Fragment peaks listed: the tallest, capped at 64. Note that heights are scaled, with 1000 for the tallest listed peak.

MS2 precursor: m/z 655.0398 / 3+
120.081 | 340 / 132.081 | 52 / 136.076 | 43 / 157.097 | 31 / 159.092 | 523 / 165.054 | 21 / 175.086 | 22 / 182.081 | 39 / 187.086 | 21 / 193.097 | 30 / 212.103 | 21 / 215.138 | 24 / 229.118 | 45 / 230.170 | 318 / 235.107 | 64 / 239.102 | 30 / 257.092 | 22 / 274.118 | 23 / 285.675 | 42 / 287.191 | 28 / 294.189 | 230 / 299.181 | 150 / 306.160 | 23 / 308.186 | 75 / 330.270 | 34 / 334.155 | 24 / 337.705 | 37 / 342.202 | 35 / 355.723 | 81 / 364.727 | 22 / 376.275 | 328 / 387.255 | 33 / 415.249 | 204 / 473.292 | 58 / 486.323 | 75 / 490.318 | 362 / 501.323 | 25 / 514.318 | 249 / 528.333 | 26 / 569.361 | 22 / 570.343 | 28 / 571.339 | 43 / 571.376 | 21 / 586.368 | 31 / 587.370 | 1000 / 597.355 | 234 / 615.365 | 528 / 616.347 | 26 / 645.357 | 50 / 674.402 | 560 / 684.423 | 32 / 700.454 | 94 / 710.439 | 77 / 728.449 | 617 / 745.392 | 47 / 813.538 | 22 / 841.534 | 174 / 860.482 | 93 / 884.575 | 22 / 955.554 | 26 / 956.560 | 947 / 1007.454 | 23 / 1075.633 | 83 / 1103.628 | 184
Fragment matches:
y1 +K[+229.1629] 376.275
y2 +N 490.318
y3 +P 587.370
y3++ 294.189
y4 +S 674.402
y4++ 337.705
y5 +W 860.482
b1 +[+229.1629]-G 287.191
b2 +Q 415.249
b3 +V 514.318
b4 +T 615.365
b5 +L 728.449
b6 +I 841.534
b7 +D 956.560
b8 +F 1103.628
y2-NH3 473.292
y3-H2O 569.361
y3-NH3 570.343
y3-NH3++ 285.675
b4-H2O 597.355
b5-H2O 710.439
a2 387.255
a3 486.323
a5 700.454
a6 813.538
a8 1075.633
int(PN) 212.103
int(TL) 215.138
int(ID) 229.118
int(WS) 274.118
int(FW-CO) 306.160
int(FW) 334.155
int(LID) 342.202
immonium F 120.081
immonium W 159.092
whole tag 230.170
Best match: [+229.1629]-GQVTLIDFWSPNK[+229.1629]
Posterior probability: 99%
Precursor error: -0.2 ppm
Protein: Trans-1,2-dihydrobenzene-1,2-diol dehydrogenase (Dmel\CG3609, Q9VQB4)
Position in protein: 246-258
Organism: Drosophila melanogaster

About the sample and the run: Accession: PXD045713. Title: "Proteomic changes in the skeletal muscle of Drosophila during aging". Sampled organism(s): Drosophila melanogaster. Conditions of this sample: run type: fraction series; strain: w1118; material: thorax (skeletal muscle), male; mixed conditions: age 1 week and 8 weeks; fraction: 10. The protease here was trypsin. These are HCD spectra acquired on Orbitrap Fusion.